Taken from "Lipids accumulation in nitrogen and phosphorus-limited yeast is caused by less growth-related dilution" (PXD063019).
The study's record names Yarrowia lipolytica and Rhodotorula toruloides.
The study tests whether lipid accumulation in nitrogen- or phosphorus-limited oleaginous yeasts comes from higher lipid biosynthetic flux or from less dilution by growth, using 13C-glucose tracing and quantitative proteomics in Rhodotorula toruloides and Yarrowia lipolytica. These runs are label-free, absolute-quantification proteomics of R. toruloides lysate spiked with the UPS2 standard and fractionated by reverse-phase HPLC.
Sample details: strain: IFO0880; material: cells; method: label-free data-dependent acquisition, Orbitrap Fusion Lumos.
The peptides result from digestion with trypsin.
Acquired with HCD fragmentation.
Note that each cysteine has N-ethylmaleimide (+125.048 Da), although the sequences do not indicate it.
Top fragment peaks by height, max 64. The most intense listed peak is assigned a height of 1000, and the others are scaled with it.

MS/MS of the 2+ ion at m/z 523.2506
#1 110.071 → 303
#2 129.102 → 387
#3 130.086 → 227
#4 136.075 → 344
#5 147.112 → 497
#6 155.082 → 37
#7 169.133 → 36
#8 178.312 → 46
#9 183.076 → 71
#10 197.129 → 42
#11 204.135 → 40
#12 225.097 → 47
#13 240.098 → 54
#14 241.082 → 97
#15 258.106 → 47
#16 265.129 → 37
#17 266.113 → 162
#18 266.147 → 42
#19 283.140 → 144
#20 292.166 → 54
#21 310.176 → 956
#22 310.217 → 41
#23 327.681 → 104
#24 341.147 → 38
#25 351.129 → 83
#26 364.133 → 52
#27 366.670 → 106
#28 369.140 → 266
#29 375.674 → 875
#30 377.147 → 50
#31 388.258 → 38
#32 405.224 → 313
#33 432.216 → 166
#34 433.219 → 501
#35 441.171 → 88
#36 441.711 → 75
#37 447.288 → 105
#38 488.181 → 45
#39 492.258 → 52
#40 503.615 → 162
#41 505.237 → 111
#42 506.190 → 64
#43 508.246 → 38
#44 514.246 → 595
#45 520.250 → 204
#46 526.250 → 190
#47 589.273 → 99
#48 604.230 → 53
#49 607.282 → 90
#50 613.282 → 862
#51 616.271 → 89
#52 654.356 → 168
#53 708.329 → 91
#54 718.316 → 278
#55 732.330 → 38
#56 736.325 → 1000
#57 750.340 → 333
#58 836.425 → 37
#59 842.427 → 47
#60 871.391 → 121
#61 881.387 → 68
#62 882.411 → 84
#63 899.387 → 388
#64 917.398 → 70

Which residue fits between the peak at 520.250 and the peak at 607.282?
Gap: 87.032 | Match: serine (S) | Residue mass: 87.032

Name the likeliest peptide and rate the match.
(-17.03)-QAIHSSEYK
How sure: 99%

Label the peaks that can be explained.
147.112,y1+
310.176,y2+
526.250,y4+
613.282,y5+
750.340,y6+
375.674,y6++
432.216,y7++
183.076,b2+
433.219,b4+
520.250,b5+
607.282,b6+
736.325,b7+
899.387,b8+
129.102,y1-H2O+
130.086,y1-NH3+
292.166,y2-H2O+
732.330,y6-H2O+
366.670,y6-H2O++
589.273,b6-H2O+
718.316,b7-H2O+
155.082,a2+
405.224,a4+
492.258,a5+
708.329,a7+
871.391,a8+
514.246,precursor-H2O++
225.097,int(HS)
441.171,int(HSSE)
110.071,H immonium
136.075,Y immonium

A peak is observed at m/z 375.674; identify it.
Identity of m/z 375.674: y6++ - the last 6 residues (HSSEYK), charge 2+.

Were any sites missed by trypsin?
Missed cleavages: none.